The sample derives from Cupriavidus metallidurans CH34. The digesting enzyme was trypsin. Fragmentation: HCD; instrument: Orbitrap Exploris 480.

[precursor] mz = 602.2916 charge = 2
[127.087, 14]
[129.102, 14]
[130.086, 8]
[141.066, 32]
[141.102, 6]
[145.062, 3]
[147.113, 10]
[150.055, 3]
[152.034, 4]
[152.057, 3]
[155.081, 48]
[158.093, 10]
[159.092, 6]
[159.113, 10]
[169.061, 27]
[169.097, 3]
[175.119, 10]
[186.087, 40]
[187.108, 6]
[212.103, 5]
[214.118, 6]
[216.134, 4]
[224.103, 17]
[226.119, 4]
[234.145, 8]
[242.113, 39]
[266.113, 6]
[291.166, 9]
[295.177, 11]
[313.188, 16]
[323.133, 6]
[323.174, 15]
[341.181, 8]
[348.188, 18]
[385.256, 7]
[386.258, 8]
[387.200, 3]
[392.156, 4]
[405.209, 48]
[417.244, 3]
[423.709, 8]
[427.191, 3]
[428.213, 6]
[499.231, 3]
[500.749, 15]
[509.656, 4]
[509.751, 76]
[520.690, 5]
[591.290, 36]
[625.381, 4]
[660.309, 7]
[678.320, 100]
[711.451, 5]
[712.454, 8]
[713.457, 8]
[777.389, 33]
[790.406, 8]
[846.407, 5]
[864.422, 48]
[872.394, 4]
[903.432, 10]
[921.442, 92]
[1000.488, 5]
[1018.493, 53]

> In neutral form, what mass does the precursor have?
In daltons, 1202.569, from (m/z − 1.00728) × 2.

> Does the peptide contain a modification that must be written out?
No, nothing to report.

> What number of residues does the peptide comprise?
Residues: 13.

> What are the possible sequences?
ANPGSVSWGGGSK, probability 99%

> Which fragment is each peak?
678.320 [y7] | 921.442 [y10] | 509.751 [y11^2] | 1018.493 [y11] | 155.081 [int. PG] | 405.209 [y5] | 864.422 [y9] | 186.087 [b2] | 242.113 [int. PGS] | 591.290 [y6] | 777.389 [y8] | 169.061 [b2-NH3] | 348.188 [y4] | 224.103 [int. PGS-H2O] | 500.749 [y11-H2O^2] | 129.102 [y1-H2O] | 127.087 [int. PG-CO] | 147.113 [y1] | 159.113 [int. SV-CO] | 903.432 [y10-H2O] | 158.093 [a2] | 291.166 [y3] | 341.181 [int. PGSV] | 423.709 [y9-H2O^2] | 130.086 [y1-NH3] | 234.145 [y2] | 660.309 [y7-H2O] | 187.108 [int. SV] | 266.113 [b3-NH3] | 428.213 [int. PGSVS] | 323.133 [b4-NH3] | 159.092 [W immonium] | 846.407 [y9-H2O] | 212.103 [int. NP] | 1000.488 [y11-H2O] | 216.134 [y2-H2O] | 387.200 [y5-H2O] | 145.062 [int. GS] | 427.191 [b5] | 169.097 [int. SV-H2O]

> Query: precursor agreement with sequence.
Since the calculated m/z is 602.2913, the error works out to +0.5 ppm.

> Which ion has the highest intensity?
The signal at m/z 678.320 corresponds to y7, namely the last 7 residues (SWGGGSK), charge 1+.